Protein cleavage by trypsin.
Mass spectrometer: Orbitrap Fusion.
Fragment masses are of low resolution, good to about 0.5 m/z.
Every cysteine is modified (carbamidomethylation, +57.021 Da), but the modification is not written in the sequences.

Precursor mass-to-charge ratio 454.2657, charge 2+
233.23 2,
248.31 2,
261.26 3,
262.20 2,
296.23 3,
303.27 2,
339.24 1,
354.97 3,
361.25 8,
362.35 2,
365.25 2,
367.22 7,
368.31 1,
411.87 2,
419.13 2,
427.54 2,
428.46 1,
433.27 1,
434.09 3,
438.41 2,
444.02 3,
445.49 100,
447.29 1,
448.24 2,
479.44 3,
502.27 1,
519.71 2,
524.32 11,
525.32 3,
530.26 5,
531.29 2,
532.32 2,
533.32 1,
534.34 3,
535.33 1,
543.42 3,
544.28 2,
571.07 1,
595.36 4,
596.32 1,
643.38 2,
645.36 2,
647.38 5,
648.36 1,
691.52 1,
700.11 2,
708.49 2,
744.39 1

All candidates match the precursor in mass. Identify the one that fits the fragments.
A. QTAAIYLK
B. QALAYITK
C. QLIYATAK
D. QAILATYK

B
b and y ions with a match: 2 for A, 7 for B, 1 for C and 3 for D.

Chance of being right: 0.99
What each peak is: 248.31 (y2), 296.23 (b3-NH3), 361.25 (y3), 362.35 (y3+i), 367.22 (b4-NH3), 368.31 (b4-NH3+i), 445.49 (parent-H2O^2), 524.32 (y4), 525.32 (y4+i), 530.26 (b5-NH3), 531.29 (b5-NH3+i), 595.36 (y5), 596.32 (y5+i), 708.49 (y6)